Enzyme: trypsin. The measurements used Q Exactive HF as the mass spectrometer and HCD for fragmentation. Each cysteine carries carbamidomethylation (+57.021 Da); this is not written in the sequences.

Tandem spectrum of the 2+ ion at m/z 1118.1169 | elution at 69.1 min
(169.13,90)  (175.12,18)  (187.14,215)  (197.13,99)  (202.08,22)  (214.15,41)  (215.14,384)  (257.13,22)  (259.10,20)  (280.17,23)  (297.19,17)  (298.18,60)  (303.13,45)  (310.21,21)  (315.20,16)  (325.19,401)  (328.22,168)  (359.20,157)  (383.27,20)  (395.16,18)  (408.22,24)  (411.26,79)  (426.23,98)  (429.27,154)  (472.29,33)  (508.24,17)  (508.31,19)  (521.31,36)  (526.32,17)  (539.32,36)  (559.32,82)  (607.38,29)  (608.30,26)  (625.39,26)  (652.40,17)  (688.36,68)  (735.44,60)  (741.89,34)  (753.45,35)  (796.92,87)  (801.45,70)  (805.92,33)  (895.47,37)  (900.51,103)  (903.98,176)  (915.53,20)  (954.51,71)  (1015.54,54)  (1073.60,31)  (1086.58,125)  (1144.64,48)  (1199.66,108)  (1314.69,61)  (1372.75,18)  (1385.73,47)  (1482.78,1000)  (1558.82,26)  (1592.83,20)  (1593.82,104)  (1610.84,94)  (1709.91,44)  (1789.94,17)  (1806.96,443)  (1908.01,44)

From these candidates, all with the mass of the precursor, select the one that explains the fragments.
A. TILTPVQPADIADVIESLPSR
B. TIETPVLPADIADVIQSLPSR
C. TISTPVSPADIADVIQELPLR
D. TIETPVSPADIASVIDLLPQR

Answer A: TILTPVQPADIADVIESLPSR. Matched b and y fragment ions: 27 for A, 5 for B, 2 for C and 2 for D.

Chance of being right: 99%
Explained peaks: y1+ 175.12; a2+ 187.14; b2-H2O+ 197.13; b2+ 215.14; int(TPV-H2O) 280.17; int(TPV) 298.18; b3-H2O+ 310.21; int(PVQ) 325.19; b3+ 328.22; y3+ 359.20; b4-H2O+ 411.26; int(TPVQ) 426.23; b4+ 429.27; y4+ 472.29; b5-H2O+ 508.31; b5+ 526.32; y5+ 559.32; b6-H2O+ 607.38; int(PVQPAD) 608.30; b6+ 625.39; y6+ 688.36; b7-H2O+ 735.44; y14++ 741.89; b7+ 753.45; y15-H2O++ 796.92; y7+ 801.45; y15++ 805.92; y17-NH3++ 895.47; y8+ 900.51; y17++ 903.98; y18++ 954.51; y9+ 1015.54; y10+ 1086.58; y11+ 1199.66; y12+ 1314.69; y13+ 1385.73; y14+ 1482.78; y15-H2O+ 1592.83; y15-NH3+ 1593.82; y15+ 1610.84; y16+ 1709.91; y17-NH3+ 1789.94; y17+ 1806.96; y18+ 1908.01